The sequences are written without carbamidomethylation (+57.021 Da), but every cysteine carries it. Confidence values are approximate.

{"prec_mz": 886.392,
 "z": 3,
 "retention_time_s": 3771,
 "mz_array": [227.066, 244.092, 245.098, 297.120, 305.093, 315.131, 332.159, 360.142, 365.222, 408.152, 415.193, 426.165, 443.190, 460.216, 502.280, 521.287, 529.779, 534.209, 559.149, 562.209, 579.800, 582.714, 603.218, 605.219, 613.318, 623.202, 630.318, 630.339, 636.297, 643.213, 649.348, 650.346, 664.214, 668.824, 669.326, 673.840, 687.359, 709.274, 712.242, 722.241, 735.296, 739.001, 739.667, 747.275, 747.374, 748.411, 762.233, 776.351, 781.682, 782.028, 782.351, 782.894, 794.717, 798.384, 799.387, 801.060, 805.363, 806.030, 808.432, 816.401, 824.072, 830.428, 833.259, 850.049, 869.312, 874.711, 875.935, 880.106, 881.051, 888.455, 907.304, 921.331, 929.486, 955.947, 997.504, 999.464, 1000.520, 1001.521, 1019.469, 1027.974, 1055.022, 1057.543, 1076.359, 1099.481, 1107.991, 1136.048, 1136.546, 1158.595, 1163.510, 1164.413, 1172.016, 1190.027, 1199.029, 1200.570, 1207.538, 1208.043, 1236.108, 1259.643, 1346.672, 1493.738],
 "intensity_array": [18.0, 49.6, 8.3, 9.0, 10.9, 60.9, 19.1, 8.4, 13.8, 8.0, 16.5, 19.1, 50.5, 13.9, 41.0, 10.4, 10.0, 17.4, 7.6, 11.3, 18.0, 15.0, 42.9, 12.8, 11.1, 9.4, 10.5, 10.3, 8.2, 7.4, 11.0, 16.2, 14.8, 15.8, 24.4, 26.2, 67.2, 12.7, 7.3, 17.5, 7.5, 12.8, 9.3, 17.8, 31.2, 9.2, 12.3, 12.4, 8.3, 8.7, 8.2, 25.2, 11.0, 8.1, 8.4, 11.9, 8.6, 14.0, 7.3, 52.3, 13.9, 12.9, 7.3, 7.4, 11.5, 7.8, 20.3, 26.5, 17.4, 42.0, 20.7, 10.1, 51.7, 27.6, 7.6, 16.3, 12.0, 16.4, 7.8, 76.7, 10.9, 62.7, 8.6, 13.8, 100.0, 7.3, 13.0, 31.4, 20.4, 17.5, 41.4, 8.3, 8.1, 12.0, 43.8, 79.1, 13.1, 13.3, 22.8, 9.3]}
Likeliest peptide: not identified
Neutral mass: 2656.154 Da

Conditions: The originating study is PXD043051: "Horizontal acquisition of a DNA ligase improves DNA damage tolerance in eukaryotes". The sample was obtained from Adineta vaga. Recorded for this sample: material: whole animal soluble protein extract. The protease used was trypsin. Mass spectrometer used: timsTOF Pro.